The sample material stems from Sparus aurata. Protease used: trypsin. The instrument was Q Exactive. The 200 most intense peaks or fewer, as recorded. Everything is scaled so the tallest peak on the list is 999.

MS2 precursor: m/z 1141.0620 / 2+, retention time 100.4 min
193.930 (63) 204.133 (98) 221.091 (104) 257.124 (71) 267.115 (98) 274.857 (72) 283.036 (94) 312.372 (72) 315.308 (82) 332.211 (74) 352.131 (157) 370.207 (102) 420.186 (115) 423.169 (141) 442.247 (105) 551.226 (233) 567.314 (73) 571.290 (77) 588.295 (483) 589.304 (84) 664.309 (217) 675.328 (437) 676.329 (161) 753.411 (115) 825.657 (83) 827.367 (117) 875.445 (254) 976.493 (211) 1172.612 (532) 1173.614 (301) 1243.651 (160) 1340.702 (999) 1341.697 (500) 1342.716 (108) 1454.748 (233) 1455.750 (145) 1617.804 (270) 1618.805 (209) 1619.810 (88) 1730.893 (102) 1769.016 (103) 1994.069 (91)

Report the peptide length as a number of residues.
22 amino acid residues.

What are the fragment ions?
204.133 is y2 | 588.295 is y6 | 675.328 is y7 | 875.445 is y9 | 976.493 is y10 | 1172.612 is y12 | 1243.651 is y13 | 1340.702 is y14 | 1454.748 is y15 | 1617.804 is y16 | 1730.893 is y17 | 352.131 is b3 | 423.169 is b4 | 551.226 is b5 | 664.309 is b6 | 827.367 is b7 | 267.115 is a2 | 221.091 is internal YG | 257.124 is internal GAQ | 370.207 is internal GAQI | 420.186 is internal YGAQ | 589.304 is y6 13C | 676.329 is y7 13C | 1173.614 is y12 13C | 1341.697 is y14 13C | 1455.750 is y15 13C | 1618.805 is y16 13C | 1619.810 is y16 13C2

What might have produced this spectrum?
MYGAQIYNPAPVTSLSPTADGK 99%